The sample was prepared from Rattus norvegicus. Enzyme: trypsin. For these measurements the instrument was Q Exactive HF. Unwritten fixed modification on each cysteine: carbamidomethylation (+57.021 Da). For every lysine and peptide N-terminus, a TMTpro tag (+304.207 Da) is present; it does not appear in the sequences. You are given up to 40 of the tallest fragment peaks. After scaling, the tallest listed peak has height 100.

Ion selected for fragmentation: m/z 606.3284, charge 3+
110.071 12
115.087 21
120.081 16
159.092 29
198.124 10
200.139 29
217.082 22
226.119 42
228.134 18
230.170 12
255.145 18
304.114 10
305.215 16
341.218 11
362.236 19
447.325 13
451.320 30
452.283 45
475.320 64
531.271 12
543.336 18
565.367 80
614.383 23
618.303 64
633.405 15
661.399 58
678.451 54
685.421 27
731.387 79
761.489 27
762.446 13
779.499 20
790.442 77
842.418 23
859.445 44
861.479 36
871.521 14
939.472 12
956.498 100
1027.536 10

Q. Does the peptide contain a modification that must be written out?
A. No, none to report.

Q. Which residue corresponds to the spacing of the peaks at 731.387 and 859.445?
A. The residue matching the gap of 128.058 is glutamine (Q), residue mass 128.059.

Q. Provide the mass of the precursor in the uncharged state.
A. Neutral mass: 1815.963 Da; formula: (m/z − 1.00728) × 3.

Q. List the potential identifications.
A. GLWEAPQISCVPR (0.99)

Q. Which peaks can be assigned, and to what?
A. {"imm. W": 159.092, "internal PQ-CO": 198.124, "internal PQ": 226.119, "y2-NH3": 255.145, "cleaved tag": 305.215, "b1": 362.236, "a2": 447.325, "b2": 475.320, "y4": 531.271, "y5": 618.303, "a3": 633.405, "b3": 661.399, "y6": 731.387, "a4": 762.446, "b4": 790.442, "y7-NH3": 842.418, "y7": 859.445, "b5": 861.479, "y8-NH3": 939.472, "y8": 956.498, "y9": 1027.536}

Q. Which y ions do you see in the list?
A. y4, y5, y6, y7, y8 and y9.

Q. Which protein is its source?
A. Brevican core protein (Bcan, P55068), residues 838 to 850.